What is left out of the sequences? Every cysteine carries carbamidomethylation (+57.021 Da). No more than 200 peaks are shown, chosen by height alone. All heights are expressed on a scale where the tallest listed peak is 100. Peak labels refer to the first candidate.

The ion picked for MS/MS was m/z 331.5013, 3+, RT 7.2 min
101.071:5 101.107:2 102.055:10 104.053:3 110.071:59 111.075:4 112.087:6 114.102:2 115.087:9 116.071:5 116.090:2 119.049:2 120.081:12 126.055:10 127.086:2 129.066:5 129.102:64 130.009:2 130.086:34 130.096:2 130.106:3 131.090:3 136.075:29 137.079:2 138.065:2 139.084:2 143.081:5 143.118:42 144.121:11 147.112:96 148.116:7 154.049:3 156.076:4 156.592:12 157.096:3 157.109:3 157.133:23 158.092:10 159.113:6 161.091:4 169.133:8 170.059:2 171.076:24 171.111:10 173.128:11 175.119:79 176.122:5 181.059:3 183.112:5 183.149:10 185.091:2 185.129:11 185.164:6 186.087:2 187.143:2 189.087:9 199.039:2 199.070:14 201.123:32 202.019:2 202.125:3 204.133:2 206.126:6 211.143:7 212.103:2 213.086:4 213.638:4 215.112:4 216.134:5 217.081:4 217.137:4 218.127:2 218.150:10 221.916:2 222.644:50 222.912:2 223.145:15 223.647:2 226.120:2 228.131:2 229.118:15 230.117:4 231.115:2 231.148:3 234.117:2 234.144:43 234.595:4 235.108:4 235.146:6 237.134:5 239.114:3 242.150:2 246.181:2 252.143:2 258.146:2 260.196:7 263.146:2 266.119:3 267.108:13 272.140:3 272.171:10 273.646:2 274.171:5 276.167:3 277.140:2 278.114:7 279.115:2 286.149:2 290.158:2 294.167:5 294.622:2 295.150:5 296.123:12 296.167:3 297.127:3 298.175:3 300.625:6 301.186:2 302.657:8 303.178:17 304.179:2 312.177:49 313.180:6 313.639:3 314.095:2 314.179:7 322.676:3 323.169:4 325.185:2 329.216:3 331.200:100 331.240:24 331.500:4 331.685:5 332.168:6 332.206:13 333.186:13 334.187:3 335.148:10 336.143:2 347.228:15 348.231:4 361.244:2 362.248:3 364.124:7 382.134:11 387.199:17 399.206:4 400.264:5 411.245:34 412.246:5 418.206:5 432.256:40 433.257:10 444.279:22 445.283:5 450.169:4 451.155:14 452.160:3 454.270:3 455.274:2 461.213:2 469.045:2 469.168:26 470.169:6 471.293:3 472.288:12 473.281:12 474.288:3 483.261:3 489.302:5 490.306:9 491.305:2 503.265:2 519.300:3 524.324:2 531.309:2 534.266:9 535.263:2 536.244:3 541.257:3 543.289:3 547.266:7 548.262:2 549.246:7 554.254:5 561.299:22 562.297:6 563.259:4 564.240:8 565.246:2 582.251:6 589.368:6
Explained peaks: y(1) +R at 175.119, y(2) +H at 312.177, y(2)++ at 156.592, y(3) +V at 411.245, y(3)++ at 206.126, y(4) +L at 524.324, b(2) +HE at 267.108, b(3) +D at 382.134, b(4) +S at 469.168, b(5) +L at 582.251, y(1)-H2O at 157.109, y(1)-NH3 at 158.092, y(2)-H2O at 294.167, y(2)-NH3 at 295.150, b(3)-H2O at 364.124, b(4)-H2O at 451.155, b(5)-H2O at 564.240, a(2) at 239.114, a(5) at 554.254, precursor+++ at 331.500, E immonium at 102.055, H immonium at 110.071, R-NH3 immonium at 112.087, H immonium iso1 at 111.075, y(2)++ iso1 at 157.096, y(1) iso1 at 176.122, y(2) iso1 at 313.180, y(3) iso1 at 412.246, b(4)-H2O iso1 at 452.160, b(4) iso1 at 470.169, b(5)-H2O iso1 at 565.246
Possible identities:
1. HEDSLVHR | 99%
Mods: none
Monoisotopic mass: 991.4835 Da
Matched intensity: 23%
Bond coverage: 6 of 7
Neutral mass: 991.482 Da
Residues whose order the peaks leave open: H1-E2

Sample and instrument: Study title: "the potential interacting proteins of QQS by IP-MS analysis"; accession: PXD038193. Taxon: Arabidopsis thaliana. Sample details: material: anthers; time: flower stage 12-15; genotype: QQS overexpression (35S:QQS-Flag); extract: anti-FLAG immunoprecipitation. Protease used: trypsin. Measured on LTQ (HCD).